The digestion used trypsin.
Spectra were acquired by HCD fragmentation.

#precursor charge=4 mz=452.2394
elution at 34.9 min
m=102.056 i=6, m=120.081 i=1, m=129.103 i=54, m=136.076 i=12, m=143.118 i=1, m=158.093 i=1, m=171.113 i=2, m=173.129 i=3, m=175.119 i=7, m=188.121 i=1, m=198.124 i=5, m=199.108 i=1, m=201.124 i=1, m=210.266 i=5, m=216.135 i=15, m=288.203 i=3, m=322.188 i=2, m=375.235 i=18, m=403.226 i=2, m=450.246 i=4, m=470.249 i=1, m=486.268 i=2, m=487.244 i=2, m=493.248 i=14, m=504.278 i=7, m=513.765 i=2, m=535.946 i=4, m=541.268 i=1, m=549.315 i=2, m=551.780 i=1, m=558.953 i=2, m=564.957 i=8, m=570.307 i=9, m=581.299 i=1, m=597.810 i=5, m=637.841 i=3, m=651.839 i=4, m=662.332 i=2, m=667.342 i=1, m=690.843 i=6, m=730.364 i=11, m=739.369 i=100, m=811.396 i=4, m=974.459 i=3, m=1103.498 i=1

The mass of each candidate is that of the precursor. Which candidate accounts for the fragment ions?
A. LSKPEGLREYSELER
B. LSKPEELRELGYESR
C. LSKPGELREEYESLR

Pick C, LSKPGELREEYESLR.

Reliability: confident, 99%
Fragment ions:
102.056	imm(E)
136.076	imm(Y)
158.093	y1-NH3
173.129	a2
175.119	y1
188.121	y3^2
198.124	internal SK-H2O
201.124	b2
216.135	internal SK
288.203	y2
375.235	y3
486.268	y4-H2O
493.248	y12^3
504.278	y4
535.946	y13^3
541.268	y8^2
564.957	y14^3
570.307	b10^2
597.810	y9^2
651.839	b11^2
662.332	y10^2
667.342	y5
690.843	y11^2
730.364	y12-H2O^2
739.369	y12^2